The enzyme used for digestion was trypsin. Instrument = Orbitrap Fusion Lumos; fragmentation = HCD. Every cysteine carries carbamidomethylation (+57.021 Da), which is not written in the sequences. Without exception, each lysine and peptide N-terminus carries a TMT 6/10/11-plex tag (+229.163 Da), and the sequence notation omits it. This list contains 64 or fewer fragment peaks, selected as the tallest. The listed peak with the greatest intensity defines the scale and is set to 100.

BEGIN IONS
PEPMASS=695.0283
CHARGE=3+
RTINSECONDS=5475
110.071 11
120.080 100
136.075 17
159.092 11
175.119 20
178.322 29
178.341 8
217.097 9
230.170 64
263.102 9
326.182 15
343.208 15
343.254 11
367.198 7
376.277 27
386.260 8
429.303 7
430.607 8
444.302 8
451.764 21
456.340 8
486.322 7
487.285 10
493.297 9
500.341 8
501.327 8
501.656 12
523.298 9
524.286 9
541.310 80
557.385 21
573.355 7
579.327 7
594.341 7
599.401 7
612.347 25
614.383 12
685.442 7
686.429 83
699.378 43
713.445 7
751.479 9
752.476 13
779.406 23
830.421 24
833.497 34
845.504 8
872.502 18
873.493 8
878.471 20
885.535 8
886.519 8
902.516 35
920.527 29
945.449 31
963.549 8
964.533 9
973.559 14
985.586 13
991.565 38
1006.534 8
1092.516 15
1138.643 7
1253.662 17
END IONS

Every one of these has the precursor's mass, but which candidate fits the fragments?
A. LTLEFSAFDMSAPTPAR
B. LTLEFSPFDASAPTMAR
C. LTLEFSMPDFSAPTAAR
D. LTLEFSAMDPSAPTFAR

A

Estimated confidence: confident
Interpreted peaks:
| m/z | ion |
|---|---|
| 120.080 | imm(F) |
| 175.119 | y1 |
| 230.170 | whole tag |
| 263.102 | internal FD |
| 326.182 | y3-17 |
| 343.208 | y3 |
| 343.254 | b1 |
| 367.198 | internal APTP |
| 444.302 | b2 |
| 523.298 | y5-18 |
| 524.286 | y5-17 |
| 541.310 | y5 |
| 557.385 | b3 |
| 594.341 | y6-18 |
| 612.347 | y6 |
| 686.429 | b4 |
| 699.378 | y7 |
| 830.421 | y8 |
| 833.497 | b5 |
| 902.516 | b6-18 |
| 920.527 | b6 |
| 945.449 | y9 |
| 973.559 | b7-18 |
| 991.565 | b7 |
| 1092.516 | y10 |
| 1138.643 | b8 |
| 1253.662 | b9 |